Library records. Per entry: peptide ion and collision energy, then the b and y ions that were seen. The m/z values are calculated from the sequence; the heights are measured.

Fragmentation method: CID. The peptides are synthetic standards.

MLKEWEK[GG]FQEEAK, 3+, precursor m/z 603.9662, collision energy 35
218.1499 -- 0.14 y2
245.1318 -- 0.10 b2
347.1925 -- 0.08 y3
373.2268 -- 0.03 b3
376.1847 -- 0.03 y6^2
409.1993 -- 0.02 b6^2
476.2351 -- 0.17 y4
497.2536 -- 0.38 y7^2
502.2694 -- 0.13 b4
530.2682 -- 0.17 b7^2
561.7749 -- 0.06 y8^2
654.8146 -- 0.07 y9^2
667.8317 -- 0.15 b9^2
688.3487 -- 0.11 b5
719.3359 -- 0.09 y10^2
732.3530 -- 0.07 b10^2
751.3621 -- 0.48 y6
783.3834 -- 1.00 y11^2
796.8743 -- 0.19 b11^2
817.3913 -- 0.22 b6
832.3929 -- 0.16 b12^2
839.9254 -- 0.48 y12^2
993.5000 -- 0.06 y7
1059.5292 -- 0.03 b7
1206.5975 -- 0.01 b8

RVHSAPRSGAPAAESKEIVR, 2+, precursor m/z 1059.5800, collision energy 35
387.2714 -- 0.02 y3
551.3049 -- 0.01 b5
694.3631 -- 0.03 b14^2
731.4410 -- 0.11 y6
801.9266 -- 0.03 b16^2
804.4587 -- 0.03 b7
866.4479 -- 0.04 b17^2
922.9899 -- 0.03 b18^2
931.5208 -- 0.04 y8
972.5241 -- 0.25 b19^2
981.5294 -- 1.00 y19^2
1019.5493 -- 0.01 b10
1099.6106 -- 0.02 y10
1170.6477 -- 0.01 y11
1227.6692 -- 0.03 y12
1258.6763 -- 0.02 b13
1314.7012 -- 0.05 y13
1387.7189 -- 0.05 b14
1602.8459 -- 0.02 b16

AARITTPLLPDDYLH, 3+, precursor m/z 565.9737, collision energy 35
356.2110 -- 0.03 b7^2
380.1690 -- 1.00 y6^2
412.7531 -- 0.17 b8^2
436.7111 -- 0.21 y7^2
469.2951 -- 0.86 b9^2
517.8215 -- 0.04 b10^2
541.7795 -- 0.14 y9^2
547.2511 -- 0.38 y4
614.3621 -- 0.05 b6
662.2780 -- 0.05 y5
699.3692 -- 0.05 y12^2
714.3801 -- 0.01 b13^2
759.3308 -- 0.95 y6
770.9221 -- 0.01 b14^2
824.4988 -- 0.20 b8
872.4149 -- 0.05 y7
937.5829 -- 0.33 b9

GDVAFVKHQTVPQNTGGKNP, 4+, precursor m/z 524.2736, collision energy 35
230.1135 -- 0.01 y2
272.1241 -- 0.04 b3
287.1532 -- 0.02 y6^2
343.1612 -- 0.05 b4
344.1747 -- 0.02 y7^2
358.2085 -- 0.01 y3
359.2001 -- 0.25 b7^2
408.2039 -- 0.18 y8^2
415.2299 -- 0.07 y4
427.7296 -- 0.14 b8^2
456.7303 -- 0.03 y9^2
459.9005 -- 0.01 y13^3
469.9175 -- 0.09 b13^3
472.2514 -- 0.43 y5
490.2296 -- 0.06 b5
491.7589 -- 0.09 b9^2
502.5988 -- 0.07 y14^3
506.2645 -- 0.17 y10^2
507.9318 -- 0.14 b14^3
535.6216 -- 0.07 y15^3
542.2827 -- 1.00 b10^2
560.6215 -- 0.01 b16^3
573.2991 -- 0.08 y6
584.6444 -- 0.06 y16^3
589.2980 -- 0.02 b6
591.8170 -- 0.16 b11^2
608.3235 -- 0.02 y17^3
620.8177 -- 0.16 y12^2
622.3270 -- 0.43 b18^3
640.3433 -- 0.26 b12^2
641.3463 -- 0.06 y18^3
660.3413 -- 0.14 b19^3
687.3420 -- 0.04 y7
704.3726 -- 0.24 b13^2
717.3930 -- 0.36 b7
753.3946 -- 0.04 y14^2
761.3940 -- 0.21 b14^2
811.9179 -- 0.02 b15^2
815.4006 -- 0.07 y8
840.4286 -- 0.02 b16^2
932.9869 -- 0.02 b18^2

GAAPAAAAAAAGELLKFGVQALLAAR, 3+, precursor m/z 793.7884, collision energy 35
246.1561 -- 0.06 y2
317.1932 -- 0.18 y3
368.1928 -- 0.03 b5
430.2773 -- 0.21 y4
439.2299 -- 0.09 b6
510.2671 -- 0.06 b7
523.3113 -- 0.06 y10^2
543.3613 -- 0.27 y5
581.3042 -- 0.12 b8
587.3588 -- 0.12 y11^2
614.3984 -- 0.24 y6
643.9008 -- 0.03 y12^2
652.3413 -- 0.15 b9
667.8750 -- 0.06 b16^2
700.4428 -- 0.06 y13^2
723.3784 -- 0.18 b10
741.4092 -- 0.09 b17^2
742.4570 -- 0.39 y7
764.9641 -- 0.18 y14^2
769.9199 -- 0.15 b18^2
819.4541 -- 0.21 b19^2
828.9934 -- 0.30 y16^2
841.5254 -- 0.09 y8
851.4370 -- 0.03 b12
864.5120 -- 0.18 y17^2
883.4834 -- 0.12 b20^2
898.5469 -- 0.24 y9
900.0305 -- 0.24 y18^2
919.0020 -- 0.48 b21^2
935.5491 -- 0.39 y19^2
971.0676 -- 0.39 y20^2
975.5440 -- 0.39 b22^2
1006.5862 -- 0.24 y21^2
1032.0861 -- 0.48 b23^2
1042.1047 -- 0.12 y22^2
1045.6152 -- 0.18 y10
1067.6046 -- 0.36 b24^2
1090.6311 -- 1.00 y23^2
1093.5636 -- 0.03 b14
1103.1232 -- 0.12 b25^2
1126.1497 -- 0.09 y24^2
1206.6477 -- 0.12 b15